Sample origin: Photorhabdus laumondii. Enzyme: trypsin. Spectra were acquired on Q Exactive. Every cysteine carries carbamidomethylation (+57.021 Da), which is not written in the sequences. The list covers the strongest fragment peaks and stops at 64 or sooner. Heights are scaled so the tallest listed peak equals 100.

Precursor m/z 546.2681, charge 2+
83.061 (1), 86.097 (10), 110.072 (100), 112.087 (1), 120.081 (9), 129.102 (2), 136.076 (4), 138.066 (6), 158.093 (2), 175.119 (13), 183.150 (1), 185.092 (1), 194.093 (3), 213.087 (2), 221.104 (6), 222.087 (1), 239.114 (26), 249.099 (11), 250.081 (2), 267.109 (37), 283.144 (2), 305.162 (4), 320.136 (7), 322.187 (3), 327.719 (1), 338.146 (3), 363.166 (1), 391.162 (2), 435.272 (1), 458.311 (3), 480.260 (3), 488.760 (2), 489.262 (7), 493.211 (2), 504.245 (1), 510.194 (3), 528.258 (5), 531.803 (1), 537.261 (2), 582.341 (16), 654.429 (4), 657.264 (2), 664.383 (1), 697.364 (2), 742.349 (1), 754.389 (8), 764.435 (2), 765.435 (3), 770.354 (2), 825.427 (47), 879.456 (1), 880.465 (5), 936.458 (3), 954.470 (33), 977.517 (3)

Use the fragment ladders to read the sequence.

The precursor at m/z 546.2681 with charge 2+ has a neutral mass of 1090.522 Da.

The y series goes from the C-terminus, and its starting value is water plus a proton (19.018):
y1 175.119: +156.101 = R
y2 322.187: +147.068 = F
y3 435.272: +113.085 = L/I
y4 582.341: +147.069 = F
y5 697.364: +115.023 = D
y6 754.389: +57.025 = G
y7 825.427: +71.038 = A
y8 954.470: +129.043 = E
Step from the last y ion to MH+: 137.06 = H

b series, read from the N-terminus, starting from a proton (1.007):
b2 267.109: +266.102 = a gap, perhaps E + H
b3 338.146: +71.037 = A
b5 510.194: +172.048 = a gap, perhaps D + G
b6 657.264: +147.070 = F
b7 770.354: +113.090 = L/I
The last b ion falls 303.16 short of MH+ minus water, which corresponds to a gap, perhaps F + R

Matched peptide: HEAGDFIFR. Calculated mass: 1090.520 Da. These steps cannot tell L from I.

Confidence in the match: 0.99
Fragment annotation:
y1	175.12
y2	322.19
y3	435.27
y4	582.34
y5	697.36
y6	754.39
y7	825.43
y8	954.47
b2	267.11
b3	338.15
b5	510.19
b6	657.26
b7	770.35
y1-NH3	158.09
y2-NH3	305.16
y8-H2O	936.46
b2-H2O	249.10
b3-H2O	320.14
a2	239.11
a7	742.35
prec-H2O^2	537.26
int AGDF	391.16
L/I immonium	86.10
H immonium	110.07
R-NH3 immonium	112.09
F immonium	120.08